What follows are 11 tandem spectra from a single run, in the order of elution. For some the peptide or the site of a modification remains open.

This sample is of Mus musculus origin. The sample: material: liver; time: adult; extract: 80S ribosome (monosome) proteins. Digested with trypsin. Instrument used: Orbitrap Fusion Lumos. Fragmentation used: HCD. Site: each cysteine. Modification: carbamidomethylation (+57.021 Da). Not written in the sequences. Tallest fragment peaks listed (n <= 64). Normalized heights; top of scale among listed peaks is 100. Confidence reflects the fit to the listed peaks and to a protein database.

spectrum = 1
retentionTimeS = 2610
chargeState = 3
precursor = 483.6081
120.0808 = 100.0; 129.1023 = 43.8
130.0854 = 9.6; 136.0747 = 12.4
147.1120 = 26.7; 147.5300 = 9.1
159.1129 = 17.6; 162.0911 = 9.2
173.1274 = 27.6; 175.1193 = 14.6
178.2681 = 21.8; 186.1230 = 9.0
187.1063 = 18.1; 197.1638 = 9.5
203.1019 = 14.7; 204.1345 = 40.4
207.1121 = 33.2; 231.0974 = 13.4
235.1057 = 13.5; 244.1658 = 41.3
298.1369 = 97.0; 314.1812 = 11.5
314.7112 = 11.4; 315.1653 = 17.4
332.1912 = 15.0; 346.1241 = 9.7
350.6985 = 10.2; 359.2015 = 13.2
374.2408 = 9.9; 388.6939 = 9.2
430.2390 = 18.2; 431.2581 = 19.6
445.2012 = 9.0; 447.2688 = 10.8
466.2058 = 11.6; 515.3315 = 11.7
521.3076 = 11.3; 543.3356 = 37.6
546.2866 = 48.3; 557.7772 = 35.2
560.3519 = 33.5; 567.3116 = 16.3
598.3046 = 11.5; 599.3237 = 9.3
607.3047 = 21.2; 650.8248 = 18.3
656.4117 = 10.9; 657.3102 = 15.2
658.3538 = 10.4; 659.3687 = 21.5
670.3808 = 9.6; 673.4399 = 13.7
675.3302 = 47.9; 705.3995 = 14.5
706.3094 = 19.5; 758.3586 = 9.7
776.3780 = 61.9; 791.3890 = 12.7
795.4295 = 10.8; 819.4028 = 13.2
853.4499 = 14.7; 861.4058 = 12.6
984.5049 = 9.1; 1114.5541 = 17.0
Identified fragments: y1 = 147.1120, y2 = 204.1345, y3 = 332.1912, y4 = 431.2581, y5 = 546.2866, y6 = 675.3302, y7 = 776.3780, y7²⁺ = 388.6939, b3 = 447.2688, b4 = 560.3519, b5 = 673.4399, y1-H2O = 129.1023, y1-NH3 = 130.0854, y2-H2O = 186.1230, y2-NH3 = 187.1063, y3-H2O = 314.1812, y3-NH3 = 315.1653, y6-H2O = 657.3102, y7-H2O = 758.3586, b3-NH3 = 430.2390, b4-NH3 = 543.3356, b5-NH3 = 656.4117, internal TE-CO = 203.1019, internal TE = 231.0974, internal TED = 346.1241, imm. F = 120.0808
First choice: K(+43.01)FKLITEDVQGK - 40%; KFK(+43.01)LITEDVQGK - 35%; (+43.01)-KFKLITEDVQGK - 10%
The peaks do not settle the modification site.

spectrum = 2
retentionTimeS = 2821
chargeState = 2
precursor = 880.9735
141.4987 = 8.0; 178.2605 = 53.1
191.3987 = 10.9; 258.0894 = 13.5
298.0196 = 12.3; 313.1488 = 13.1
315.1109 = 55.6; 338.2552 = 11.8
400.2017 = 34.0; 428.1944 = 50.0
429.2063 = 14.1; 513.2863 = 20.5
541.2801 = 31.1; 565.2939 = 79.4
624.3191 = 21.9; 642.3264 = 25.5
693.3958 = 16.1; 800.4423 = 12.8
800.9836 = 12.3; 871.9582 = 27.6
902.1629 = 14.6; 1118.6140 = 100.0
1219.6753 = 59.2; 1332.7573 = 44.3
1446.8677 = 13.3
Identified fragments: y5 = 565.2939, y6 = 693.3958, y10 = 1118.6140, y11 = 1219.6753, y12 = 1332.7573, b2 = 258.0894, b3 = 315.1109, b4 = 428.1944, b5 = 541.2801, b6 = 642.3264, b6-H2O = 624.3191, a4 = 400.2017, a5 = 513.2863, prec-NH3²⁺ = 871.9582, internal PSQ = 313.1488
First choice: CPGLLTPSQIKPGTYK via the M+1 peak - 90%
Calculated monoisotopic mass: 1758.9338 Da
Intensity explained: 78%

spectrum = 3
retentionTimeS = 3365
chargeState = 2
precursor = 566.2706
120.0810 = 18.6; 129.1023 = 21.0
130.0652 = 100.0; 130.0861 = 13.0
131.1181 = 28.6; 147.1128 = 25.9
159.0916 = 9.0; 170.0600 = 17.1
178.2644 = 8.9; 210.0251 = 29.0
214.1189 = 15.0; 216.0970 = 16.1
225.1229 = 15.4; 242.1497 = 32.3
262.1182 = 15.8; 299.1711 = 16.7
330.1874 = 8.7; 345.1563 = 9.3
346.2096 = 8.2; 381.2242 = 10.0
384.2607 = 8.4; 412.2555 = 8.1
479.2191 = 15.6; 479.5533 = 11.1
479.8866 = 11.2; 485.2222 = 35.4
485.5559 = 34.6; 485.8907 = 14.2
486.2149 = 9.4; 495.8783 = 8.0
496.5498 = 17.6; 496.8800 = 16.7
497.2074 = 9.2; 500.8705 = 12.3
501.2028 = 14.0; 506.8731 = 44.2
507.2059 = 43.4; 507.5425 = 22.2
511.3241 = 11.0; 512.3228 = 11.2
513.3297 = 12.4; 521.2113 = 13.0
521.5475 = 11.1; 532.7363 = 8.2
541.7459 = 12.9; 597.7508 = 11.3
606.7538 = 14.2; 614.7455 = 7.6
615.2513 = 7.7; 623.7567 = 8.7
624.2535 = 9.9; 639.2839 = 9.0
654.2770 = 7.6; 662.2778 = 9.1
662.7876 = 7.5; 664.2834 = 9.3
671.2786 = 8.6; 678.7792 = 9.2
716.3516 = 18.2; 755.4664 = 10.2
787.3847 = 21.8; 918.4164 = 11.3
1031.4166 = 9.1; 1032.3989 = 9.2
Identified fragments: y5 = 716.3516, y6 = 787.3847, y7 = 918.4164, b2 = 214.1189, b3 = 345.1563, b8²⁺ = 479.2191, imm. F = 120.0810
First choice: (+43.01)-GLMAFEHQR - 25%

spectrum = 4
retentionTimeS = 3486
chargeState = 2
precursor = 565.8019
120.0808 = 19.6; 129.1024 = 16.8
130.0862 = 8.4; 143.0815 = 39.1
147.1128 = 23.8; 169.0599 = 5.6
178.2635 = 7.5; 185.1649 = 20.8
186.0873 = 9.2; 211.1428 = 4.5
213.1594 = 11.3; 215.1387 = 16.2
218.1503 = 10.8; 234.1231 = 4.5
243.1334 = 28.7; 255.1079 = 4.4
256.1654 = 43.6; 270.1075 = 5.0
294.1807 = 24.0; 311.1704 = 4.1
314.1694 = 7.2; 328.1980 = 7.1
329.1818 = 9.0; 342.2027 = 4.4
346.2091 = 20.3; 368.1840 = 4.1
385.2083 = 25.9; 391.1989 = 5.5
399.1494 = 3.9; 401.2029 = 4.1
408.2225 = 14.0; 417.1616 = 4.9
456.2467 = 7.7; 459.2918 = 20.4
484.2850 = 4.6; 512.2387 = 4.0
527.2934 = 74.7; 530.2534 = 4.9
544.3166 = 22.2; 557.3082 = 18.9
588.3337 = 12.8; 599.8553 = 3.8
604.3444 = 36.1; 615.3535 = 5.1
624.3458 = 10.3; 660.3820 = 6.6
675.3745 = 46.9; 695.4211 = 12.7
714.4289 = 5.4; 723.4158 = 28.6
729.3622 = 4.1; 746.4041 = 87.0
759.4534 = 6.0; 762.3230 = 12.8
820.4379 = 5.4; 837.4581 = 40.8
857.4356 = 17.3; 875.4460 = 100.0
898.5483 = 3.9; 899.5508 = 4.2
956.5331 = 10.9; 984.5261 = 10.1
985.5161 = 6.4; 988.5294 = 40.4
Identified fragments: y1 = 147.1128, y2 = 218.1503, y3 = 346.2091, y4 = 459.2918, y5 = 588.3337, y7 = 746.4041, y8 = 875.4460, y9 = 988.5294, b1 = 143.0815, b2 = 256.1654, b3 = 385.2083, b4 = 456.2467, y1-H2O = 129.1024, y1-NH3 = 130.0862, y3-H2O = 328.1980, y3-NH3 = 329.1818, y8-H2O = 857.4356, internal IE-CO = 215.1387, internal IE = 243.1334, internal IEA = 314.1694, internal IEAS = 401.2029, internal EASE = 417.1616
First choice: (+43.01)-VIEASEIQAK - 85%
Calculated monoisotopic mass: 1129.5979 Da
Intensity explained: 50%

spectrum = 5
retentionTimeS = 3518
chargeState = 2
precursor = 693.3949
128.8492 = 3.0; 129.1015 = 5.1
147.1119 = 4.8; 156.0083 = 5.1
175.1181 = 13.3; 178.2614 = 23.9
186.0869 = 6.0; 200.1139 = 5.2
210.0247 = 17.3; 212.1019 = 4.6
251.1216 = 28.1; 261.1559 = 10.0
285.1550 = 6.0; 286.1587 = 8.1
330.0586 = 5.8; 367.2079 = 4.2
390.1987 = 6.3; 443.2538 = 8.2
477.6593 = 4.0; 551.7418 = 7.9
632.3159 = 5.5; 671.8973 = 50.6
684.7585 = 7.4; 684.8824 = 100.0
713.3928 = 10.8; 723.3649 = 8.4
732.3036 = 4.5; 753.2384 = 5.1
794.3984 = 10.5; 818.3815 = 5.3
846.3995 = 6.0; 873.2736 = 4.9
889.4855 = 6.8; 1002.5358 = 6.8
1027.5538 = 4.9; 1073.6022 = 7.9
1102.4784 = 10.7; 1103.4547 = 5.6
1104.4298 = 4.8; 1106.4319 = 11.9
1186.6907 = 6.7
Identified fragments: y1 = 175.1181, y8 = 889.4855, y10 = 1073.6022, y11 = 1186.6907, b1 = 200.1139, b6 = 713.3928, b9 = 1027.5538, b3-NH3 = 367.2079, prec-NH3²⁺ = 684.8824
First choice: (+43.01)-RIALTDNSLIAR - 85%
Calculated monoisotopic mass: 1384.7787 Da
Intensity explained: 35%

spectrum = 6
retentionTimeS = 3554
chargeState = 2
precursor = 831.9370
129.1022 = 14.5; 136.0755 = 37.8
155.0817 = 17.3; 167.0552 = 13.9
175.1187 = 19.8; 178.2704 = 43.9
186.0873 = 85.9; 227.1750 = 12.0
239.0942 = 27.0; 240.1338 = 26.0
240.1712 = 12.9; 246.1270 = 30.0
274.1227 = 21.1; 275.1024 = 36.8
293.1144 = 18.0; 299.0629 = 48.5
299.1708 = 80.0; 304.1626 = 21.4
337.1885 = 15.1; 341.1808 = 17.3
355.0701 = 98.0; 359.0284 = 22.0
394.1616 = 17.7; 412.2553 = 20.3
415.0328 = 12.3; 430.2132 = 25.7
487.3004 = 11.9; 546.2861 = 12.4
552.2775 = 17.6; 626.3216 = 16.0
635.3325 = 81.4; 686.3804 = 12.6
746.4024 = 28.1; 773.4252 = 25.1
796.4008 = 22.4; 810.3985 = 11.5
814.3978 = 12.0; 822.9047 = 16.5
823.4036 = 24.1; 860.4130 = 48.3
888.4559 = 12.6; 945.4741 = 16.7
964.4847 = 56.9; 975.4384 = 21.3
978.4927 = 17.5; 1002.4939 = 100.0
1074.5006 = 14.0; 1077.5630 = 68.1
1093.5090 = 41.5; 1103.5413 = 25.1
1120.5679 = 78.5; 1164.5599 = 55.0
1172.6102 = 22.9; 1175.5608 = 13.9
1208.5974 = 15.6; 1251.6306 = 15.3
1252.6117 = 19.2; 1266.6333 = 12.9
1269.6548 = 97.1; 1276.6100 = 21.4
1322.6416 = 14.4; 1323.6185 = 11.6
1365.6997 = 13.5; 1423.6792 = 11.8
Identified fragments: y7 = 796.4008, y10 = 1120.5679, y11 = 1251.6306, y11²⁺ = 626.3216, b2 = 186.0873, b3 = 299.1708, b4 = 412.2553, y1-H2O = 129.1022, y10-NH3 = 1103.5413, y10-NH3²⁺ = 552.2775, imm. Y = 136.0755
First choice: GQILMPNIGYGSNK(+43.01)K - 35%

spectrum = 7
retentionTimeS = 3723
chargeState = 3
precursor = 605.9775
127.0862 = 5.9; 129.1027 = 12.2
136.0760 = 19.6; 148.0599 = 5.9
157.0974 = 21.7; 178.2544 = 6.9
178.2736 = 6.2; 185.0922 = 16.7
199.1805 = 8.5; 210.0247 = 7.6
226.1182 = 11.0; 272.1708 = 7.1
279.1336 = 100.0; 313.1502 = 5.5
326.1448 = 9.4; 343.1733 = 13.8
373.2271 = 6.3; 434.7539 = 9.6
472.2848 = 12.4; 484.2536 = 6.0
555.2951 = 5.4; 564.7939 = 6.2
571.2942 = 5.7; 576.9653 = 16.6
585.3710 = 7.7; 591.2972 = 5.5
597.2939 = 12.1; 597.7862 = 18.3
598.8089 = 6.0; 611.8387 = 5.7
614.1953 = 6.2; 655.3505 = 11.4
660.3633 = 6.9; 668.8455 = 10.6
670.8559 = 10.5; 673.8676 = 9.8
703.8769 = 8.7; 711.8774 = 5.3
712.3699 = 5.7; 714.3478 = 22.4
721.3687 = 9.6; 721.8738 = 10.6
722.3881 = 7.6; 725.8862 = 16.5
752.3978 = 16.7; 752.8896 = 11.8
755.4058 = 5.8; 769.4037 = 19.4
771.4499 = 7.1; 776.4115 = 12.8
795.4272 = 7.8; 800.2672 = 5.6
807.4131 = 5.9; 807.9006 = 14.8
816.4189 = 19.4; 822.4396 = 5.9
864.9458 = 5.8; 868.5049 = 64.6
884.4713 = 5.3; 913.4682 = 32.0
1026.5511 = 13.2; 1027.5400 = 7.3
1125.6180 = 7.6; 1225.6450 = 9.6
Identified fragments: y2 = 279.1336, y6 = 776.4115, y7 = 913.4682, y8 = 1026.5511, y9 = 1125.6180, y11²⁺ = 670.8559, y12²⁺ = 752.3978, y13²⁺ = 816.4189, y14²⁺ = 864.9458, y14³⁺ = 576.9653, b2 = 185.0922, b3 = 313.1502, b10²⁺ = 598.8089, b11²⁺ = 655.3505, b12²⁺ = 703.8769, b13²⁺ = 769.4037, y13-H2O²⁺ = 807.4131, y13-NH3²⁺ = 807.9006, a2 = 157.0974, internal PQ = 226.1182, imm. Y = 136.0760
First choice: SPQYSQVIHRLPMPY - 99%
Calculated monoisotopic mass: 1814.9138 Da
Intensity explained: 47%
Termini: one end was not made by the enzyme

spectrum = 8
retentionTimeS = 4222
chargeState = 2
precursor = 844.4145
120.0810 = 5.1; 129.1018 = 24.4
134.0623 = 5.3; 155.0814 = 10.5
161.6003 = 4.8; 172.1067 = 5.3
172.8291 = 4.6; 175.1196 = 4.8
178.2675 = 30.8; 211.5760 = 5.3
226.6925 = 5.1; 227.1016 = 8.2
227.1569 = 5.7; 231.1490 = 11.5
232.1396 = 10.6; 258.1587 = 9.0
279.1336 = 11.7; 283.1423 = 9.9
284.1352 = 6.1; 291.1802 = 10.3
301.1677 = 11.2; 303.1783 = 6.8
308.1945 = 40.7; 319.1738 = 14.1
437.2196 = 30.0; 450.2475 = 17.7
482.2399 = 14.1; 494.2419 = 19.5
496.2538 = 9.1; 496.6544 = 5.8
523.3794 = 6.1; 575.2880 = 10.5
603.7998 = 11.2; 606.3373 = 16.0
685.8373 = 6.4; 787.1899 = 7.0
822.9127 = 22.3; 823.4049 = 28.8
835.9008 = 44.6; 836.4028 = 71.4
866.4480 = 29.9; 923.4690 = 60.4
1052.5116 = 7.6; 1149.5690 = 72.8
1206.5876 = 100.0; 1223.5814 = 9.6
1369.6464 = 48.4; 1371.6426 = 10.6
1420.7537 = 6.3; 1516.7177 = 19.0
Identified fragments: y1 = 175.1196, y2 = 232.1396, y3 = 303.1783, y4 = 450.2475, y6 = 606.3373, y8 = 866.4480, y9 = 923.4690, y10 = 1052.5116, y11 = 1149.5690, y11²⁺ = 575.2880, y12 = 1206.5876, y12²⁺ = 603.7998, y13 = 1369.6464, y14 = 1516.7177, b1 = 172.1067, b2 = 319.1738, b3 = 482.2399, b2-H2O = 301.1677, a2 = 291.1802, prec-NH3²⁺ = 835.9008, internal GP = 155.0814, internal PE = 227.1016, imm. F = 120.0810, prec-NH3²⁺ 13C = 836.4028
First choice: (+43.01)-KFYGPEGPYGVFAGR - 80%; K(+43.01)FYGPEGPYGVFAGR - 10%
The peaks do not settle the modification site.

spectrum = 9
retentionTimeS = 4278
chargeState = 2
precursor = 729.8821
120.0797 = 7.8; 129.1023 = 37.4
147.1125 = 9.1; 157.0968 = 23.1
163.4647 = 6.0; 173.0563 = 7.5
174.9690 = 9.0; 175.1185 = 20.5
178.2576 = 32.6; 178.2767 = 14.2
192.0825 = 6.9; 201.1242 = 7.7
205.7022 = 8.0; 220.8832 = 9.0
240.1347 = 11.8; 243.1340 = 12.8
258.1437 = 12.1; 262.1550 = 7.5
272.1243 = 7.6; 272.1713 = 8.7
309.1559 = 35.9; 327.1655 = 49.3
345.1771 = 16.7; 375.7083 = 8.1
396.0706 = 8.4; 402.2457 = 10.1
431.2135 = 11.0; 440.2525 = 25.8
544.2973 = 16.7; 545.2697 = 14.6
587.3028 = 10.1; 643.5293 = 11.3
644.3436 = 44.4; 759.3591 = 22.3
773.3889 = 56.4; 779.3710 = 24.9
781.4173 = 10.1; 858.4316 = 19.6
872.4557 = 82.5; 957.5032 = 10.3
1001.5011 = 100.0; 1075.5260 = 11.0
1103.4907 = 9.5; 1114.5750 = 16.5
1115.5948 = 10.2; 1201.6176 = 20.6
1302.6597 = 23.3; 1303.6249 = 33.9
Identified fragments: y1 = 175.1185, y3 = 402.2457, y5 = 644.3436, y6 = 773.3889, y7 = 872.4557, y8 = 1001.5011, y9 = 1114.5750, y10 = 1201.6176, y11 = 1302.6597, b1 = 157.0968, b2 = 258.1437, b3 = 345.1771, b5 = 587.3028, b2-H2O = 240.1347, b3-H2O = 327.1655, b4-H2O = 440.2525, a1 = 129.1023, internal SL = 201.1242, internal LE = 243.1340, internal TSLE = 431.2135
First choice: (+43.01)-ITSLEVENQNLR - 90%
Calculated monoisotopic mass: 1457.7474 Da
Intensity explained: 61%

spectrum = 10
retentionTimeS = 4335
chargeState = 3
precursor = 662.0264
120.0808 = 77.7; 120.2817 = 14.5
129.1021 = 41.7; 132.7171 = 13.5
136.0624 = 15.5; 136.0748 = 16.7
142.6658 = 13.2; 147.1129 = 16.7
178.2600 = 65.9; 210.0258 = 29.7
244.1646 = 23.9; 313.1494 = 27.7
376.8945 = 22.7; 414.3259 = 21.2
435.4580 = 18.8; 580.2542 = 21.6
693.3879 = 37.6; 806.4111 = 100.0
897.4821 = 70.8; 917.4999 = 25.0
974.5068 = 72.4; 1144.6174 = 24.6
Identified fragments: y1 = 147.1129, y2 = 244.1646, y6 = 693.3879, y8 = 897.4821, b5 = 580.2542, b7 = 806.4111, b9 = 974.5068, b11 = 1144.6174, a1 = 129.1021, imm. F = 120.0808, imm. Y = 136.0748
First choice: (+43.01)-LNDGHLIPALGFGTYKPK - 40%

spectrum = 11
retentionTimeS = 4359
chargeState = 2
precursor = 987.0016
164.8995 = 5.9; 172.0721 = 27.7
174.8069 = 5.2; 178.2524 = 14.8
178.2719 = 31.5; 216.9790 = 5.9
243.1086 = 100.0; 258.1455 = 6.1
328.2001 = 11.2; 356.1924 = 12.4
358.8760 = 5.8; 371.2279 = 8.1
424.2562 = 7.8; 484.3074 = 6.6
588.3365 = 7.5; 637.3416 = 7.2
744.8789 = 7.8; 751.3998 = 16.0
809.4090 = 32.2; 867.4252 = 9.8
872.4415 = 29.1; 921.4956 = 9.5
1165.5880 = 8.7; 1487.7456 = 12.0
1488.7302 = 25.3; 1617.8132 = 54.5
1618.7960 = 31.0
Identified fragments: y5 = 588.3365, y6 = 751.3998, y8 = 921.4956, y14 = 1617.8132, b1 = 172.0721, b2 = 243.1086, b3 = 356.1924, b7 = 809.4090, a3 = 328.2001
First choice: (+43.01)-QAIPLDQNEGIYVQDVK - 40%